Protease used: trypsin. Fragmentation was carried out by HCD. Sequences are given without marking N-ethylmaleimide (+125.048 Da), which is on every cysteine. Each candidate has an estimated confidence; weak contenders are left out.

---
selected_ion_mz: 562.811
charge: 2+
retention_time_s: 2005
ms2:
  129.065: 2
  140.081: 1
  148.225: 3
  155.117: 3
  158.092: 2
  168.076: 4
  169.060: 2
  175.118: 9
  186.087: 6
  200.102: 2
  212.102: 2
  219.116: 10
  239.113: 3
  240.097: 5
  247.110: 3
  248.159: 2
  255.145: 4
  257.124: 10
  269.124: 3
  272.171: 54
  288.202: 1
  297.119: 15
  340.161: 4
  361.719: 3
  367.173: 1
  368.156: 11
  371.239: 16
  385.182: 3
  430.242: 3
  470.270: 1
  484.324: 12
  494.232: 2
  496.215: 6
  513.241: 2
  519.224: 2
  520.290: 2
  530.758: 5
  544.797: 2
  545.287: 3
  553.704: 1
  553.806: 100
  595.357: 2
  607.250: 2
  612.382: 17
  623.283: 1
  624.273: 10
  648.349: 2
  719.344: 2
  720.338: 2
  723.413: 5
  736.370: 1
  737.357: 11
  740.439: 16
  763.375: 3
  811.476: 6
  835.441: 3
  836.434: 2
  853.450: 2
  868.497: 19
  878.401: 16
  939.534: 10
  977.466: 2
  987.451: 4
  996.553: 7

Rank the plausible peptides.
{"QGAGAQQLVPR": "very high, 99%"}

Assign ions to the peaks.
int. GA = 129.065, a2 = 158.092, b2-H2O = 168.076, b2-NH3 = 169.060, y1 = 175.118, b2 = 186.087, int. AQ = 200.102, b3-H2O = 239.113, b3-NH3 = 240.097, y2-NH3 = 255.145, b3 = 257.124, y2 = 272.171, b4-NH3 = 297.119, b5-H2O = 367.173, b5-NH3 = 368.156, y3 = 371.239, b5 = 385.182, y9^2 = 470.270, y4 = 484.324, b6-NH3 = 496.215, b6 = 513.241, prec-H2O^2 = 553.806, y5-NH3 = 595.357, y5 = 612.382, b7-H2O = 623.283, b7-NH3 = 624.273, y6-NH3 = 723.413, b8-H2O = 736.370, b8-NH3 = 737.357, y6 = 740.439, y7 = 811.476, b9-H2O = 835.441, b9 = 853.450, y8 = 868.497, y9 = 939.534, y10 = 996.553